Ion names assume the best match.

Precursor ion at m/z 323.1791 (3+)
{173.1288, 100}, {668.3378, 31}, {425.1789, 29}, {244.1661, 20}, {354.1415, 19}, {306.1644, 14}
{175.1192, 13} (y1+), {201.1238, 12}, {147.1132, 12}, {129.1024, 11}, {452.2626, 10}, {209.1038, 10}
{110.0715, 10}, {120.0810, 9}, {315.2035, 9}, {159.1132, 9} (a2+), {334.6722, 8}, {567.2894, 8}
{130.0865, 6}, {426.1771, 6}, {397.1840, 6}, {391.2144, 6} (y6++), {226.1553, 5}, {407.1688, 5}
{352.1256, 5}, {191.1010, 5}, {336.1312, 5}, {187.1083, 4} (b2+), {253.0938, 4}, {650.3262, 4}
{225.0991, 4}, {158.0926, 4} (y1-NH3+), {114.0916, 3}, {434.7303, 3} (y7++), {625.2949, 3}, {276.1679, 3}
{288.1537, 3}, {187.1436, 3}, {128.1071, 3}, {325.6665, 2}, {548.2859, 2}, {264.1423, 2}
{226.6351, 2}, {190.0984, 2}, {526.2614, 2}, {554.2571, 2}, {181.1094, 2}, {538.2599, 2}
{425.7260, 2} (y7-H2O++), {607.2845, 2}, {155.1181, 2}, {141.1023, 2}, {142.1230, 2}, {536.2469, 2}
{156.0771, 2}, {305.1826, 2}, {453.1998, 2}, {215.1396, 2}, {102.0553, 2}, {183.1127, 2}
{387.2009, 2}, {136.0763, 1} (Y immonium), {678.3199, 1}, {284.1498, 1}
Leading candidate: VSQTITYR
Confidence: 0.85
PTMs: none | Theoretical neutral mass: 966.5134 Da | Error: +2.1 ppm | Share of listed intensity explained: 9% | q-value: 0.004 | Protein: Nidogen (100286769, A0A8R2G7Q2) | Location: 475-482 | Taxon: Bombyx mori | Measured neutral mass: 966.515 Da

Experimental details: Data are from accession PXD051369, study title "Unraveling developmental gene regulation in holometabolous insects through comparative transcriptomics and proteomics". Sample from Bombyx mori. Sample conditions: material: whole animal; time: pupa, day 3 post-pupation; stage: pupa. The protease used was trypsin. Instrument used: Orbitrap Exploris 480. Fragmentation used: HCD.